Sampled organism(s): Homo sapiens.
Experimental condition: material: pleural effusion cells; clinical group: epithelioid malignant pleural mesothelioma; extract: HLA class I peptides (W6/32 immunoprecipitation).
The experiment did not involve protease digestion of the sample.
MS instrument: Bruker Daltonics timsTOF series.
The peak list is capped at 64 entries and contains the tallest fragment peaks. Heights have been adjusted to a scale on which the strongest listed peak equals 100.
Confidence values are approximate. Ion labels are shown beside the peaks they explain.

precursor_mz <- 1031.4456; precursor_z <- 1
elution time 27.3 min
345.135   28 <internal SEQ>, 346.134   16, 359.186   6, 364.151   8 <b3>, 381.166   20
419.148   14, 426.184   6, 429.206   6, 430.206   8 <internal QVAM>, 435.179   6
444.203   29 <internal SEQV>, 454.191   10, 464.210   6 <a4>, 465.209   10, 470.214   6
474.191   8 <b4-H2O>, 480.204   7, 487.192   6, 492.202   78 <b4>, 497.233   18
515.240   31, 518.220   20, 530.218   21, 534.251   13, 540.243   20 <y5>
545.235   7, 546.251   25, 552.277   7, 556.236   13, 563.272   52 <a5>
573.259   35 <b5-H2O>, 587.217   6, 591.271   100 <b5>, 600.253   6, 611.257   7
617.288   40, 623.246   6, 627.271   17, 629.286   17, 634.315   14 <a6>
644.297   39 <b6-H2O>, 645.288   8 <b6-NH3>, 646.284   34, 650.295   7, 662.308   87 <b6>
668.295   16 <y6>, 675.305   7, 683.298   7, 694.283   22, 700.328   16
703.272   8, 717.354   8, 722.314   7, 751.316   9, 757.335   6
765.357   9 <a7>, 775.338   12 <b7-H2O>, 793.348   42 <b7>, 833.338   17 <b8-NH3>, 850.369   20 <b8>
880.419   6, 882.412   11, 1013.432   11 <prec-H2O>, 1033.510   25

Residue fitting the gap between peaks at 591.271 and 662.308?
The residue mass of alanine (A) is 71.037, which matches the gap of 71.037.

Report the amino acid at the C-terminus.
Tyrosine, symbol Y.

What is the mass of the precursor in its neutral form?
From (m/z − 1.00728) × 1 we get 1030.438 Da.

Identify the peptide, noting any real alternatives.
FSEQVAMGY [99%]

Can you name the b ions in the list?
b3, b4, b5, b6, b7 and b8.

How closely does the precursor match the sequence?
Expected m/z 1031.4503; deviation -4.5 ppm.